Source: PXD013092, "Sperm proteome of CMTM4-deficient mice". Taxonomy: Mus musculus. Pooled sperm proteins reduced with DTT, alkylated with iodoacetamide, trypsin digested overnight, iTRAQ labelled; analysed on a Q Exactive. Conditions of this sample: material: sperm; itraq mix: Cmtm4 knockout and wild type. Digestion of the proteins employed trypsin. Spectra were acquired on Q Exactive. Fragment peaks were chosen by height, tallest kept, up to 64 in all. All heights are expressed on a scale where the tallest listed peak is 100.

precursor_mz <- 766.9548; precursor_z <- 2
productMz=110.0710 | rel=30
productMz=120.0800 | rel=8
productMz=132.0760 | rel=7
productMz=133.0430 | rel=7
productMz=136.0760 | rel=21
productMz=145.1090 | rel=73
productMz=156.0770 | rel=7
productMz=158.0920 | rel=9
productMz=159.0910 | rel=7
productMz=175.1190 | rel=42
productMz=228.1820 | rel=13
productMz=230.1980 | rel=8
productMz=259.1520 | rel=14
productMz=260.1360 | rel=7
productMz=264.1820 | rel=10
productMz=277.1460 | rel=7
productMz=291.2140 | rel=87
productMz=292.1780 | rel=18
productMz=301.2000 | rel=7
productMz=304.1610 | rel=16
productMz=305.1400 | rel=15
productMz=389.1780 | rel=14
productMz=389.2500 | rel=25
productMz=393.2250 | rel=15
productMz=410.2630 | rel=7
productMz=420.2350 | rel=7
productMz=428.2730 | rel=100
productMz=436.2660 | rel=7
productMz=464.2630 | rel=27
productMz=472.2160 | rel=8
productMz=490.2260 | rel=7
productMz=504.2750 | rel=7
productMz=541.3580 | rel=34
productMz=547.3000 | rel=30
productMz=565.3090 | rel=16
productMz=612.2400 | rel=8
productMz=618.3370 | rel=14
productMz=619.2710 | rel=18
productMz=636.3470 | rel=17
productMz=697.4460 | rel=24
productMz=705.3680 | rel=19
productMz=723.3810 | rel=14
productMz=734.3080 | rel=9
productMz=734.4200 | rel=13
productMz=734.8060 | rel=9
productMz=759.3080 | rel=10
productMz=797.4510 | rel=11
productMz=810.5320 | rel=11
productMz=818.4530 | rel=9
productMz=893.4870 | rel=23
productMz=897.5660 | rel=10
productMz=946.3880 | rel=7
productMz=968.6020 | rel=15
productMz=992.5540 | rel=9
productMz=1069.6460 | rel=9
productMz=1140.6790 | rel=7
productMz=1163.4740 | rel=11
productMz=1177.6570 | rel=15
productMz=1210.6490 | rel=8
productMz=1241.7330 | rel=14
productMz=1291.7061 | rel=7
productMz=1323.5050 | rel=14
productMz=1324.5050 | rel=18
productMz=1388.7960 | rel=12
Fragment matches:
| m/z | ion |
|---|---|
| 428.2730 | y2 |
| 291.2140 | y1 |
| 145.1090 | cleaved tag |
| 541.3580 | y3 |
| 110.0710 | imm H |
| 547.3000 | b4-H2O |
| 464.2630 | b3 |
| 697.4460 | y5 |
| 893.4870 | b8 |
| 705.3680 | b6-H2O |
| 292.1780 | b1 |
| 636.3470 | b5 |
| 565.3090 | b4 |
| 393.2250 | b2 |
| 968.6020 | y8 |
| 1241.7330 | y11 |
| 723.3810 | b6 |
| 618.3370 | b5-H2O |
| 810.5320 | y6 |
| 264.1820 | a1 |
| 897.5660 | y7 |
| 818.4530 | b7-H2O |
| 992.5540 | b9 |
| 1069.6460 | y9 |
| 120.0800 | imm F |
| 410.2630 | y2-H2O |
| 1140.6790 | y10 |
| 436.2660 | a3 |
Best match: (+144.10)-FTATASLGVIHK(+144.10)
Conf.: almost certain
Modifications: an iTRAQ 4-plex tag on the N-terminus and an iTRAQ 4-plex tag on K12
Chemical formula: C65[13C]6H117N17[15N]2O18
Theoretical neutral mass: 1531.8966 Da
Mass error: -1.0 ppm
From protein: 26S proteasome non-ATPase regulatory subunit 1 (Psmd1, Q3TXS7)
Protein positions: 402-413
Species: Mus musculus